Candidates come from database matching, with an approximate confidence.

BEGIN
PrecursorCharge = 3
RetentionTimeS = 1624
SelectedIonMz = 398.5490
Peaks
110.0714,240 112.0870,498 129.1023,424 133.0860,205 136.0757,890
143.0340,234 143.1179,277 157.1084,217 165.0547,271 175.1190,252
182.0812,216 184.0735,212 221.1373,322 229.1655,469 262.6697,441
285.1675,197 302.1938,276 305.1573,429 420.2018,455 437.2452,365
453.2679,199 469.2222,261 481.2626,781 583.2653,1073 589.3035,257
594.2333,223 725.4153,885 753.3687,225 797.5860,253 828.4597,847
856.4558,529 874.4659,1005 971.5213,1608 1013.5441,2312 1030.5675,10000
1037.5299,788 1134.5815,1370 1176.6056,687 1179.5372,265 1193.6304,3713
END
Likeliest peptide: RQRGINMRY, probability 0.99
Modifications: none
Elemental formula: C49H84N20O13S
Precursor mass error: +0.4 ppm
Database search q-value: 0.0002
Species: Homo sapiens
Precursor neutral mass: 1192.625 Da
Residues whose order the peaks leave open: G4-I5
Explained peaks: 182.0812 -> y1, 469.2222 -> y3, 583.2653 -> y4, 753.3687 -> y6, 1037.5299 -> y8, 285.1675 -> b2, 221.1373 -> b3^2, 725.4153 -> b6, 856.4558 -> b7, 481.2626 -> b4-NH3, 828.4597 -> a7, 1193.6304 -> parent, 112.0870 -> R-NH3 immonium, 136.0757 -> Y immonium

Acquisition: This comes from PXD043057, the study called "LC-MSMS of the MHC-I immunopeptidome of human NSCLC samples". The sample was sourced from Homo sapiens. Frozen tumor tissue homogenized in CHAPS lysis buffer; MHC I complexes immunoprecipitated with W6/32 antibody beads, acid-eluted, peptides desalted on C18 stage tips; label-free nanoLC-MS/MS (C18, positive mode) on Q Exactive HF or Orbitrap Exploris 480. Sample conditions: material: lung tumor tissue; clinical group: non-small cell lung carcinoma; extract: MHC class I immunoprecipitation (W6/32), eluted peptides. Sample preparation did not include digestion with a protease.